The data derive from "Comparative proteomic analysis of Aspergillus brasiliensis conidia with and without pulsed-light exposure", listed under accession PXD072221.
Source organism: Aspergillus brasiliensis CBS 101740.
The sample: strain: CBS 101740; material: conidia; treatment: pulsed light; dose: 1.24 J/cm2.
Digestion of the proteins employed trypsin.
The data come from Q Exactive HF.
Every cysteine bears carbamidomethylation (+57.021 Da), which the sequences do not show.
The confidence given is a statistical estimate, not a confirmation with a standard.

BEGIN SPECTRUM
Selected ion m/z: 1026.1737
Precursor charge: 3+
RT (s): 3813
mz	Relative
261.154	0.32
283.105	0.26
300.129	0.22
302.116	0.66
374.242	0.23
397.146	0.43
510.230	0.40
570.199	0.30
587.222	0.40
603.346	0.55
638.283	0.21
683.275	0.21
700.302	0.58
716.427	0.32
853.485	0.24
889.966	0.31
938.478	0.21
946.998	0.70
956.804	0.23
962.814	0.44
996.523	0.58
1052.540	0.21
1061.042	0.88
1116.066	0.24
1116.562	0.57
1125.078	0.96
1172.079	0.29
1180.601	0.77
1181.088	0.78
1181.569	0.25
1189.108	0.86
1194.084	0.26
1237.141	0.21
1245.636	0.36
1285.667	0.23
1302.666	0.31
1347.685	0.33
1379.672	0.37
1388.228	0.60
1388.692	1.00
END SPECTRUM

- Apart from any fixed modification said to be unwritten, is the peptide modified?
  Yes, it has acetylation on the N-terminus.

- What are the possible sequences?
  (ac)-MQGNNLQQEVNFQRPYYAHLTQLNK
Match probability: 99%

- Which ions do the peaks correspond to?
  261.154  y2
300.129  internal QGN
302.116  b2
374.242  y3
570.199  b5-NH3
587.222  b5
603.346  y5
683.275  b6-NH3
700.302  b6
716.427  y6
853.485  y7
889.966  y14++
938.478  y15-NH3++
946.998  y15++
996.523  y16++
1052.540  y17-NH3++
1061.042  y17++
1116.066  y18-H2O++
1116.562  y18-NH3++
1125.078  y18++
1180.601  y19-NH3++
1189.108  y19++
1237.141  y20-NH3++
1245.636  y20++
1302.666  y21++
1347.685  y11
1379.672  y23-NH3++